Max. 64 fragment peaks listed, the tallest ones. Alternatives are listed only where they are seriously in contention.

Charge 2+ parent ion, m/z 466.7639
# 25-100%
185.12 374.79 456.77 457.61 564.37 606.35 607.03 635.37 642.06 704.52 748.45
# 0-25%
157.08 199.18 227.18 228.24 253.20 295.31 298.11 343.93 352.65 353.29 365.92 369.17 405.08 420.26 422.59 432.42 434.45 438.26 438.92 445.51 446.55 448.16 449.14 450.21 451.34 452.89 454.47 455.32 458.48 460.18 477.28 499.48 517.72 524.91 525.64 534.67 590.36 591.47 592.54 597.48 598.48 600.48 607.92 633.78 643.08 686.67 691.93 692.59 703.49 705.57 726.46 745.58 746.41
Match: ALIASGSWK
ID confidence: 99%
Not ruled out: none found
Formula: C43H69N11O12; Matched intensity: 35%; Cleavages seen: 6 of 8; Precursor neutral mass: 931.513 Da; Residues the ladder does not order: A1-L2, W8-K9
Matched peaks:
157.08 → a2
185.12 → b2
298.11 → b3
369.17 → b4
374.79 → y7²⁺
420.26 → y3
438.26 → b5-H2O
460.18 → y4-NH3
477.28 → y4
564.37 → y5
600.48 → b7
635.37 → y6
748.45 → y7

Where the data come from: Species in the dataset: Bathymodiolus thermophilus and Bathymodiolus azoricus. Recorded for this sample: material: gill tissue. The proteins underwent trypsin digestion. Fragment masses are of low resolution, good to about 0.5 m/z.